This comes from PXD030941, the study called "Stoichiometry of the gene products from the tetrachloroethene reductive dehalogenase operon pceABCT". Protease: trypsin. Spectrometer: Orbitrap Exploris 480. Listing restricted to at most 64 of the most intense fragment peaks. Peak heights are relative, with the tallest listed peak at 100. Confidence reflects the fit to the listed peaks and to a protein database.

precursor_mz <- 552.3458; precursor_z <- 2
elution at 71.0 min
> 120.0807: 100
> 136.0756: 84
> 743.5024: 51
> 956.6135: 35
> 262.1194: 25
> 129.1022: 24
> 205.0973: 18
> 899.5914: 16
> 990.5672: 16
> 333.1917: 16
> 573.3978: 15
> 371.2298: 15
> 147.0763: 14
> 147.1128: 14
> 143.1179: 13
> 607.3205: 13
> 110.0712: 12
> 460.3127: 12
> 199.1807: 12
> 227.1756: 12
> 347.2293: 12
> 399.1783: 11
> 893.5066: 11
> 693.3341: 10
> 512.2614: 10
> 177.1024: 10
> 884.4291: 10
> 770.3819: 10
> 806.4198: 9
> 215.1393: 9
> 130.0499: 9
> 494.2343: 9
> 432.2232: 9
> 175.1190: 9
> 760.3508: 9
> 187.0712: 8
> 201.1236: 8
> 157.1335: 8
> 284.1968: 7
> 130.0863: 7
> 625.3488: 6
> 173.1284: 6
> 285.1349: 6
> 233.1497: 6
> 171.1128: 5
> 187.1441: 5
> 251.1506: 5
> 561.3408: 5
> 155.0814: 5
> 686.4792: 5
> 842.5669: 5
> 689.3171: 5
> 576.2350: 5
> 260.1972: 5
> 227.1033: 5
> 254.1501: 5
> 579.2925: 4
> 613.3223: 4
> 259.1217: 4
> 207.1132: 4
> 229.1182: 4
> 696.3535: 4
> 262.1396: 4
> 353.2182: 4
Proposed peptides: {"FGGVGIILSLK": "99%"}
Modifications: none
Monoisotopic mass: 1102.6750 Da
Mass error: +1.8 ppm
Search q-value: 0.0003
Precursor neutral mass: 1102.677 Da
Stretches of unproven order: none
Annotated peaks:
> 120.0807: 100 "imm F"
> 136.0756: 84 "unassigned"
> 743.5024: 51 "y7"
> 956.6135: 35 "y10"
> 262.1194: 25 "b3"
> 129.1022: 24 "y1-H2O"
> 205.0973: 18 "b2"
> 899.5914: 16 "y9"
> 990.5672: 16 "unassigned"
> 333.1917: 16 "unassigned"
> 573.3978: 15 "y5"
> 371.2298: 15 "unassigned"
> 147.0763: 14 "unassigned"
> 147.1128: 14 "y1"
> 143.1179: 13 "internal-GI-CO"
> 607.3205: 13 "unassigned"
> 110.0712: 12 "unassigned"
> 460.3127: 12 "y4"
> 199.1807: 12 "internal-II-CO"
> 227.1756: 12 "internal-II"
> 347.2293: 12 "y3"
> 399.1783: 11 "unassigned"
> 893.5066: 11 "unassigned"
> 693.3341: 10 "unassigned"
> 512.2614: 10 "unassigned"
> 177.1024: 10 "a2"
> 884.4291: 10 "unassigned"
> 770.3819: 10 "unassigned"
> 806.4198: 9 "unassigned"
> 215.1393: 9 "unassigned"
> 130.0499: 9 "unassigned"
> 494.2343: 9 "unassigned"
> 432.2232: 9 "unassigned"
> 175.1190: 9 "unassigned"
> 760.3508: 9 "unassigned"
> 187.0712: 8 "unassigned"
> 201.1236: 8 "internal-LS"
> 157.1335: 8 "unassigned"
> 284.1968: 7 "internal-GII"
> 130.0863: 7 "y1-NH3"
> 625.3488: 6 "unassigned"
> 173.1284: 6 "internal-LS-CO"
> 285.1349: 6 "unassigned"
> 233.1497: 6 "unassigned"
> 171.1128: 5 "internal-GI"
> 187.1441: 5 "unassigned"
> 251.1506: 5 "unassigned"
> 561.3408: 5 "unassigned"
> 155.0814: 5 "unassigned"
> 686.4792: 5 "y6"
> 842.5669: 5 "y8"
> 689.3171: 5 "unassigned"
> 576.2350: 5 "unassigned"
> 260.1972: 5 "y2"
> 227.1033: 5 "unassigned"
> 254.1501: 5 "unassigned"
> 579.2925: 4 "unassigned"
> 613.3223: 4 "unassigned"
> 259.1217: 4 "unassigned"
> 207.1132: 4 "unassigned"
> 229.1182: 4 "unassigned"
> 696.3535: 4 "unassigned"
> 262.1396: 4 "unassigned"
> 353.2182: 4 "unassigned"